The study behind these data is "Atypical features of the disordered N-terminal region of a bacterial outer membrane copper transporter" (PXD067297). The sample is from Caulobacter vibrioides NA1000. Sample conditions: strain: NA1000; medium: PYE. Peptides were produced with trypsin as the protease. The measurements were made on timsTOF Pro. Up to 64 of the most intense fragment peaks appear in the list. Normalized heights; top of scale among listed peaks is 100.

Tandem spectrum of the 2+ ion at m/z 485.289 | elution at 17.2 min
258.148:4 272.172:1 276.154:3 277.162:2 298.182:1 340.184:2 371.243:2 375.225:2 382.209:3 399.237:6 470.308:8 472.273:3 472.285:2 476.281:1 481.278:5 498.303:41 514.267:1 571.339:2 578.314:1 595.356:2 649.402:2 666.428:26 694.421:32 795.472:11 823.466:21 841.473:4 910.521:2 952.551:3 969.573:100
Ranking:
* RIEVPVEK (confidence 99%)
Modified residues: none | Bond coverage: 5 of 7 | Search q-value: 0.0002 | Protein's organism: Caulobacter vibrioides | Residues whose order the peaks leave open: R1-E3
Matched peaks:
ion	m/z
y2	276.154
y3	375.225
y4	472.273
y5	571.339
b3	399.237
b4	498.303
b5	595.356
b5^2+	298.182
b6	694.421
b7	823.466
y2-H2O	258.148
y7-H2O	795.472
b3-NH3	382.209
b4-NH3	481.278
a3	371.243
a4	470.308
a6	666.428
parent-H2O^2+	476.281
parent	969.573